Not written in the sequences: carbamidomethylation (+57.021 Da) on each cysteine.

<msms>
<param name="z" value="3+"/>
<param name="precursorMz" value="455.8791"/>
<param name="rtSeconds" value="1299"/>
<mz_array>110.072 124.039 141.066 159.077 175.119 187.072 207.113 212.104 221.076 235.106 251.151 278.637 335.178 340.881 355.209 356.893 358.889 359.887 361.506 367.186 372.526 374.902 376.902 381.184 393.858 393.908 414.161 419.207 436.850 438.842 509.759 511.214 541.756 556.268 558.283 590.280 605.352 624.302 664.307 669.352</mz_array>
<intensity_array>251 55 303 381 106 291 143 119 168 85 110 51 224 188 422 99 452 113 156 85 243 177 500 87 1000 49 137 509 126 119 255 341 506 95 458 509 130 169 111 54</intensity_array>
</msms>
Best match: GEPPNSDLHPM[+15.9949]R
Assignment confidence: very strong, 99%
Modified residues: oxidation on M11 | Calculated mass: 1364.6143 Da | Species: Homo sapiens | Precursor neutral mass: 1364.615 Da
Peak identities: 393.858 y10^3; 419.207 y3; 590.280 y10^2; 541.756 y9^2; 558.283 y10-64^2; 355.209 y3-64; 159.077 a2; 511.214 PPNSD internal; 187.072 b2; 509.759 y9-64^2; 110.072 Imm-H; 335.178 y5^2; 624.302 PPNSDL internal; 361.506 y9^3; 414.161 PNSD internal; 605.352 y5-64; 664.307 PNSDLH internal; 175.119 y1; 556.268 y4; 669.352 y5; 278.637 y4^2

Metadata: The sample was taken from Homo sapiens. The protease here was trypsin. The peptide ions were fragmented by HCD.